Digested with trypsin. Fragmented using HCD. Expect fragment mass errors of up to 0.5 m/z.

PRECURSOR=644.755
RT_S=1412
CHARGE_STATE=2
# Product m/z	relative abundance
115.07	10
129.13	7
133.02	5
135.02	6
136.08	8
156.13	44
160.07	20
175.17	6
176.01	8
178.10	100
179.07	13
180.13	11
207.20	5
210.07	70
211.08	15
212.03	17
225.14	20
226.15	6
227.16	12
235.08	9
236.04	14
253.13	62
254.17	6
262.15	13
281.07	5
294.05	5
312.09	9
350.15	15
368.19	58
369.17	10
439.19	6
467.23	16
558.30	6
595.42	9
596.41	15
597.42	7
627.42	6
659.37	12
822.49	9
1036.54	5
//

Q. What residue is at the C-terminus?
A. Histidine (H).

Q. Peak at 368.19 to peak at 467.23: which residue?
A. The spacing of 99.04 matches valine (V), whose residue mass is 99.07.

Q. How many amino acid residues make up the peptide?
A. Length: 11 residues.

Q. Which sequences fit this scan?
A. {"DHDVYTGNC(cam)AH": "confident, 99%"}

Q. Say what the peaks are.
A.
136.08	Y immonium
156.13	y1+
225.14	a2+
227.16	y2+
235.08	b2-H2O+
253.13	b2+
350.15	b3-H2O+
368.19	b3+
439.19	a4+
467.23	b4+
558.30	y5+
659.37	y6+
822.49	y7+
1036.54	y9+

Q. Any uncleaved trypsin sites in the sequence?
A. None were missed.